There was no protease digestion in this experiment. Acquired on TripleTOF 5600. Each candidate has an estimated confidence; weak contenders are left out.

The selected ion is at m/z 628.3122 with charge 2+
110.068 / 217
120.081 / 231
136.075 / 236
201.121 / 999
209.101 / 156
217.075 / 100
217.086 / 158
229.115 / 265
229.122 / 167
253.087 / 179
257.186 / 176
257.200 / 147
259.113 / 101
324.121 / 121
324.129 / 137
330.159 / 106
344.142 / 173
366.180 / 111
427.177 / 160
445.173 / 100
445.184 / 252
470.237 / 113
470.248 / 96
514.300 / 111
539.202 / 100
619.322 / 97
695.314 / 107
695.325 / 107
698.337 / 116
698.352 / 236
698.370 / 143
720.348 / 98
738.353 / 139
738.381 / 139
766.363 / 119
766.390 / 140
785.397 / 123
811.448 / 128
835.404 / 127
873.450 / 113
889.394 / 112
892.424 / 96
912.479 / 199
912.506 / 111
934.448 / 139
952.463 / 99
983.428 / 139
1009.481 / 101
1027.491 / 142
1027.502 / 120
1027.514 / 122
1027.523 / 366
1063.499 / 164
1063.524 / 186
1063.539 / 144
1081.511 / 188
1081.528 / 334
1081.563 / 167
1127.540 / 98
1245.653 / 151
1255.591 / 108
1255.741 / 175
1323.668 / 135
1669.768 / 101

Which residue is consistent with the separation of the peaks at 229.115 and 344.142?
The match is aspartate (D): gap 115.027, residue mass 115.027.

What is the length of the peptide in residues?
It contains 12 residues.

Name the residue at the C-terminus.
Glycine [G].

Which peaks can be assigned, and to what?
y_5 (470.237), y_7 +ID (698.352), y_8 +I (811.448), y_9 +T (912.479), y_10 +D (1027.502), b_2 +DI (229.115), b_3 +D (344.142), b_4 +T (445.184), b_10 (1081.511), y_10-H2O (1009.481), b_4-H2O (427.177), b_10-H2O (1063.499), a_2 (201.121), parent-H2O(2+) (619.322), DHA internal (324.129), IDT internal (330.159), IDH internal (366.180)

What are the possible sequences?
DIDTIIDHASVG
Certainty: 99%
Alternatives: n/a

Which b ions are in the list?
b2, b3, b4 and b10.

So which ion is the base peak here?
m/z: 201.121 | Ion: a_2 | Description: the first 2 residues (DI), charge 1+, minus CO

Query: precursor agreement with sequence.
Theoretical m/z 628.3119; mass error +0.5 ppm.